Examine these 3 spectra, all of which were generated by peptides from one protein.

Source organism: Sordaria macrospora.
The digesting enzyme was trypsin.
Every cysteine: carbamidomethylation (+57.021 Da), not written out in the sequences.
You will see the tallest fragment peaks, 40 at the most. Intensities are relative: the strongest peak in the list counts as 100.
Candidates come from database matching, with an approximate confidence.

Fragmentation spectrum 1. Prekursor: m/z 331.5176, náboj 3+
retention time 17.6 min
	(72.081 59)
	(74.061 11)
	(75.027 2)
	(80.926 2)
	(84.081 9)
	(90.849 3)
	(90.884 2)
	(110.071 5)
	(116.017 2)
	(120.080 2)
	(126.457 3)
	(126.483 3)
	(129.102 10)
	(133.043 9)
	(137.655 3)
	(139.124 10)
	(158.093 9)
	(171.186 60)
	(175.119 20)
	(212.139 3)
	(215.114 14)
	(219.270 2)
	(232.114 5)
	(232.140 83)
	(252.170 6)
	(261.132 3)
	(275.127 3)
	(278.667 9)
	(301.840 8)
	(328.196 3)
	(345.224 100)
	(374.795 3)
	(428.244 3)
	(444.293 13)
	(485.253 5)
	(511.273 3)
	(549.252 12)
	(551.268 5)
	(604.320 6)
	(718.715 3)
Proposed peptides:
1. M[Oxidation]KLCVLGR: very high
Peak assignments: 175.119 = y1 +R, 232.140 = y2 +G, 345.224 = y3 +L, 444.293 = y4 +V, 604.320 = y5 +C, 549.252 = b4, 275.127 = b4 2+, 158.093 = y1-NH3, 215.114 = y2-NH3, 328.196 = y3-NH3, 212.139 = b2-CH4SO, 485.253 = b4-CH4SO, 72.081 = immonium V, 84.081 = immonium K-NH3, 133.043 = immonium C(cam)

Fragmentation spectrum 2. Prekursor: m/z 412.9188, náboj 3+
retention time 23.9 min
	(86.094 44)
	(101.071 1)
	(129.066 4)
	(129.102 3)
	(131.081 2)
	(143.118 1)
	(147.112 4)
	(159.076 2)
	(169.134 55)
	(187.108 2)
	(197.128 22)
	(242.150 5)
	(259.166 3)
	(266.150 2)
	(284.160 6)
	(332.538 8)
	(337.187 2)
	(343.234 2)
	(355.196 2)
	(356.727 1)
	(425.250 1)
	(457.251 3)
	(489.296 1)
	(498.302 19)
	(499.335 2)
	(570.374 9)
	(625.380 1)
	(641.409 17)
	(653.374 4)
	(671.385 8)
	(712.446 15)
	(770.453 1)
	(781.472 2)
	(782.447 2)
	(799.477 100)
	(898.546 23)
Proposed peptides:
1. AGLPVSAAARPVK: very high
Peak assignments: 147.112 = y1 +K, 343.234 = y3 +PV, 499.335 = y4 +R, 570.374 = y5 +A, 641.409 = y6 +A, 712.446 = y7 +A, 356.727 = y7 2+, 799.477 = y8 +S, 898.546 = y9 +V, 498.302 = y10 2+ +P, 332.538 = y10 3+, 129.066 = b2 +AG, 242.150 = b3 +L, 129.102 = y1-H2O, 781.472 = y8-H2O, 782.447 = y8-NH3, 489.296 = y10-H2O 2+, 101.071 = a2, 131.081 = int(SA-CO), 159.076 = int(SA), 169.134 = int(PV-CO), 187.108 = int(VS), 197.128 = int(PV), 266.150 = int(PVS-H2O), 284.160 = int(PVS), 355.196 = int(PVSA)

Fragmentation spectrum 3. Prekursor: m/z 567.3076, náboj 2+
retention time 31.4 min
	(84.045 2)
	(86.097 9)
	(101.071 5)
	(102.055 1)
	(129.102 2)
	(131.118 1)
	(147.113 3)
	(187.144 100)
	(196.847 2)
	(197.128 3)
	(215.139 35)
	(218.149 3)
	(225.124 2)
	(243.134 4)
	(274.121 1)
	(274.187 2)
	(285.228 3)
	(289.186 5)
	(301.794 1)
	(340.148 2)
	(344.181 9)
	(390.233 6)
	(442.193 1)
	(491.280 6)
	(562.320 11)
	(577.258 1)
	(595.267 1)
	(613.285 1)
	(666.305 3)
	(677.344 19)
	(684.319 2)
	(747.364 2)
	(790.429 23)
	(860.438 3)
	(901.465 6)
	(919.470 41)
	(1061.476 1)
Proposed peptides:
1. TLELDATTAAK: very high
Peak assignments: 147.113 = y1 +K, 218.149 = y2 +A, 289.186 = y3 +A, 390.233 = y4 +T, 491.280 = y5 +T, 562.320 = y6 +A, 677.344 = y7 +D, 790.429 = y8 +L, 919.470 = y9 +E, 215.139 = b2 +TL, 344.181 = b3 +E, 129.102 = y1-H2O, 901.465 = y9-H2O, 197.128 = b2-H2O, 187.144 = a2, 225.124 = int(LE-H2O), 243.134 = int(LE), 84.045 = immonium E-H2O, 86.097 = immonium L/I, 102.055 = immonium E

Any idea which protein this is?
Uncharacterized protein (SMACR_12071, A0A8S8ZY69).

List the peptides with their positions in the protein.
MKLCVLGR (432-439), TLELDATTAAK (1164-1174), AGLPVSAAARPVK (1254-1266).

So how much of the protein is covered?
Sequence coverage: 32/1278 residues, 3%.